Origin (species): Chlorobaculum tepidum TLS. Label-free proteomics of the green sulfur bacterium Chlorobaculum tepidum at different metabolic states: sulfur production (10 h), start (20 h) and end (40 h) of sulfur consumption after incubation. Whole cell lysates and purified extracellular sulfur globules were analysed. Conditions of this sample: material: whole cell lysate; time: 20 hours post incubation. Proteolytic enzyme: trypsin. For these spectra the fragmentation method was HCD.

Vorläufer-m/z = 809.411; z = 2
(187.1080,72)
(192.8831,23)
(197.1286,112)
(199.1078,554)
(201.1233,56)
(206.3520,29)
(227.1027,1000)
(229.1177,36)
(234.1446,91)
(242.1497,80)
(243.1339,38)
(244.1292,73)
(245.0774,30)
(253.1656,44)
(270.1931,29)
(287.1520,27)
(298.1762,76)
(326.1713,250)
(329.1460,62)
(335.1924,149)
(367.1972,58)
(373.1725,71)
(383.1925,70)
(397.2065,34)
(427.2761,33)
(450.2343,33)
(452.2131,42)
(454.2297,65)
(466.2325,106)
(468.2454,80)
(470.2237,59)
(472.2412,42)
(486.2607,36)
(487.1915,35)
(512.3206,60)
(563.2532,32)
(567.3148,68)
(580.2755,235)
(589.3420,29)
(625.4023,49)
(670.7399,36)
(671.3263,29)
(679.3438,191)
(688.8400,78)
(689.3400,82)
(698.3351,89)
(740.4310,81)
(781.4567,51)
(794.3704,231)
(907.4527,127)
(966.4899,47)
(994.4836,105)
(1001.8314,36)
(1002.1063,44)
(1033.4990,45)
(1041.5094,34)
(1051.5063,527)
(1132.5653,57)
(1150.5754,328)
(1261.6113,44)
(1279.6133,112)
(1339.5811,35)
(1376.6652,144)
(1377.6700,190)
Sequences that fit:
1. AAVPEVGSIDVNMTSK (prob. 99%)
Modified residues: none; Calculated monoisotopic mass: 1616.8080 Da; Bond coverage: 12 of 15; Protein: Iron-sulfur cluster carrier protein (CT1785, Q8KBK2); Protein positions: 69-84; Protein's organism: Chlorobaculum tepidum; Measured neutral mass: 1616.807 Da; Order not fixed by the main ion series: A1-V3, S15-K16
Assigned peaks:
- y2, 234.14
- y3, 335.19
- y4, 466.23
- y5, 580.28
- y6, 679.34
- y7, 794.37
- y8, 907.45
- y8^2, 454.23
- y9, 994.48
- y10, 1051.51
- y11, 1150.58
- y12, 1279.61
- y13, 1376.67
- y13^2, 688.84
- b3, 242.15
- b5, 468.25
- b6, 567.31
- y5-NH3, 563.25
- y10-H2O, 1033.50
- y11-H2O, 1132.57
- y12-H2O, 1261.61
- b5-H2O, 450.23
- VP internal, 197.13
- PE-CO internal, 199.11
- SI internal, 201.12
- PE internal, 227.10
- EV internal, 229.12
- VGS internal, 244.13
- VPE internal, 326.17
- DVN internal, 329.15
- EVGS internal, 373.17
- PEVG internal, 383.19
- AVPE internal, 397.21
- PEVGS internal, 470.22
- y13^2 13C, 689.34
- y13 13C, 1377.67